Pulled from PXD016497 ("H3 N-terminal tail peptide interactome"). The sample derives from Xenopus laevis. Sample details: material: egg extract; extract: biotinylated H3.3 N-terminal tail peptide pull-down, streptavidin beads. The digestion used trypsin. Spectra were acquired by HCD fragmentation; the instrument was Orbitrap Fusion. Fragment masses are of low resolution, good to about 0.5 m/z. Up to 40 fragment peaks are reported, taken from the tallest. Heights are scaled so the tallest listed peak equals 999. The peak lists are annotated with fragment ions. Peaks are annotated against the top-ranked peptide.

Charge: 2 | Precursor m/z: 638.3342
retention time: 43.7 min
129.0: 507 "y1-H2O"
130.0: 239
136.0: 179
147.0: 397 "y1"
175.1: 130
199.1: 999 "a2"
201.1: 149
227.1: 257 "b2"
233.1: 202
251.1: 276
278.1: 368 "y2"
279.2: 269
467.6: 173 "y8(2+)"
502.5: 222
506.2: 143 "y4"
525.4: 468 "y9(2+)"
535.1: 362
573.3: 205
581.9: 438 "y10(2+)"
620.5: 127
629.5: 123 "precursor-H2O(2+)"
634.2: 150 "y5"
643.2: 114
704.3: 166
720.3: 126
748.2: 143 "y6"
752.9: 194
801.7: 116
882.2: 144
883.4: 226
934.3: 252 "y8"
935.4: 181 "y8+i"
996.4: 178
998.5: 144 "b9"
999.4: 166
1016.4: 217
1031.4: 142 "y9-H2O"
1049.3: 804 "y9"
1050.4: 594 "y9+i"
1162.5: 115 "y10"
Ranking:
1. LLDGENKVEMK [99%]
Modified residues: none; Formula: C54H94N14O19S; Calculated mass: 1274.6540 Da; Intensity explained: 62%; Bonds covered: 8 of 10; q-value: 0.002; Precursor neutral mass: 1274.654 Da; Specificity: one end was not made by the enzyme; Order taken from the database: G4-E5, V8-E9